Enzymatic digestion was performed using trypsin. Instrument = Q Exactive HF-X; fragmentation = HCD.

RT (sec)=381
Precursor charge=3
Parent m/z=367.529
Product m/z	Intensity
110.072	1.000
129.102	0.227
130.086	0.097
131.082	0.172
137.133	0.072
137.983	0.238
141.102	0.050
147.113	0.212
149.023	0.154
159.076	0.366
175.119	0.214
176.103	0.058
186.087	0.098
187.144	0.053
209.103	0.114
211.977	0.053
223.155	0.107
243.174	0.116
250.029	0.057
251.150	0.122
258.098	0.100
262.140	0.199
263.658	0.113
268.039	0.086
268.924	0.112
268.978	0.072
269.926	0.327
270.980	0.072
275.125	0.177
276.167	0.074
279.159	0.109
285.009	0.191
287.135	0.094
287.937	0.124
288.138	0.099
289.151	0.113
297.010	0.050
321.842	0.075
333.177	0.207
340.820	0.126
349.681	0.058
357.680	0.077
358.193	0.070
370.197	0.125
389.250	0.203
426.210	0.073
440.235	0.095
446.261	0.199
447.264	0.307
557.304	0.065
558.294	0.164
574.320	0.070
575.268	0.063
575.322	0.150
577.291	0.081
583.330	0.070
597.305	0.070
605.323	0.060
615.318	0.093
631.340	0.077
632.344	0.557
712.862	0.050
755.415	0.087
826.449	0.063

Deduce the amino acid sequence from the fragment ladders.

The uncharged mass of the precursor at m/z 367.529 (3+) is 1099.565 Da.

In the y series, reading runs from the C-terminus and begins at water plus a proton (19.018):
y1 175.119: +156.101 = R
y2 276.167: +101.048 = T
y3 389.250: +113.083 = L/I
y5 583.330: +194.080 = a gap that could be G + H
y7 755.415: +172.085 = a gap that could be A + T
y8 826.449: +71.034 = A
Difference between MH+ and the last y ion: 274.12 = perhaps H + H

With a proton (1.007) as the starting point, the b ladder from the N-terminus reads:
b2 275.125: +274.118 = perhaps H + H
b? 575.268: +300.143 = a gap, left open

Given the precursor mass, the b ion at 575.268 and the y ion at 583.330 break bonds that are 57.02 apart: G
Given the precursor mass, the b ion at 575.268 and the y ion at 389.250 break bonds that are 137.06 apart: H

Together the steps give [274.118]A[172.085]GHLTR, with each open stretch written as its mass. Any L could be I.

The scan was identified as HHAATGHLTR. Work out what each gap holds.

HH accounts for the 274.118 gap (calc. 274.118).
AT accounts for the 172.085 gap (calc. 172.085).
Whole peptide: calculated 1099.564 Da, measured 1099.565.

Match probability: 99%
Fragment ions:
110.072,H immonium
175.119,y1
209.103,b4²⁺
263.658,y4²⁺
275.125,b2
276.167,y2
288.138,b6²⁺
321.842,y9³⁺
389.250,y3
575.268,b6
583.330,y5
755.415,y7
826.449,y8